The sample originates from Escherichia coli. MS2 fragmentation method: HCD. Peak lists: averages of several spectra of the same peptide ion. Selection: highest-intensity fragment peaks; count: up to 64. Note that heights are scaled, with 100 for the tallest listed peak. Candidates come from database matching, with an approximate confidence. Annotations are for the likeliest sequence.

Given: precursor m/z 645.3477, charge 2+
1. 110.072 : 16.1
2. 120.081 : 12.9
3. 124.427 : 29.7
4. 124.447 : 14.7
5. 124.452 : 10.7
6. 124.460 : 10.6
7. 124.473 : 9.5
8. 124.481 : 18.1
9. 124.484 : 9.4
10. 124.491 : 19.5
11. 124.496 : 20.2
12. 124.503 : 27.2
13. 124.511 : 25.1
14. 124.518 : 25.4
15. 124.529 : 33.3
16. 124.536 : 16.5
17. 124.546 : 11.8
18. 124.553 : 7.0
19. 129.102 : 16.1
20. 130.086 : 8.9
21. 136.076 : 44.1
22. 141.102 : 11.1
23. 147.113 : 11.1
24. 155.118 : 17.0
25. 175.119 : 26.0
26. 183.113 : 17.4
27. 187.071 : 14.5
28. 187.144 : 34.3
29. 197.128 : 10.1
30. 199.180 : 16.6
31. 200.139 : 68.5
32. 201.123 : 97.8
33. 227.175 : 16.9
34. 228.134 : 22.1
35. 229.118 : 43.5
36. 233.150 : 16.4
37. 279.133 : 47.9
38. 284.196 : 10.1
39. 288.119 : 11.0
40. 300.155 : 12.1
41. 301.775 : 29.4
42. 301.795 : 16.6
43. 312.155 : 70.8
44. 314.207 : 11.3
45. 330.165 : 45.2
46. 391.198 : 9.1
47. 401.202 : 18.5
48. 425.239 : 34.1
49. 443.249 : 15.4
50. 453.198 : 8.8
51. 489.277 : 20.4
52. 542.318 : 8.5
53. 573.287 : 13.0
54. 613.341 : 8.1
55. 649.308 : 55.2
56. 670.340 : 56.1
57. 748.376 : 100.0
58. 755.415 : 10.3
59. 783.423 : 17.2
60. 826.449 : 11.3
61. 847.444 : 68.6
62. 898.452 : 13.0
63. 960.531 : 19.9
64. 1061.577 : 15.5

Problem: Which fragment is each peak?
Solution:
* 175.119 = y1 +R
* 489.277 = y5
* 649.308 = y6 +C(+57.02)
* 748.376 = y7 +V
* 847.444 = y8 +V
* 960.531 = y9 +L
* 1061.577 = y10 +T
* 229.118 = b2 +DI
* 330.165 = b3 +T
* 443.249 = b4 +L
* 542.318 = b5 +V
* 312.155 = b3-H2O
* 425.239 = b4-H2O
* 201.123 = a2
* 314.207 = int TLV

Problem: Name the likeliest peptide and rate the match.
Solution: {"DITLVVC(+57.02)GGTVR": "99%"}

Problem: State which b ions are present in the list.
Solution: b2, b3, b4 and b5.

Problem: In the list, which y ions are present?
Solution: y1, y5, y6, y7, y8, y9 and y10.

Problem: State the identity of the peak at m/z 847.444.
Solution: The ion at m/z 847.444 is y8, corresponding to the last 8 residues (VVCGGTVR), charge 1+.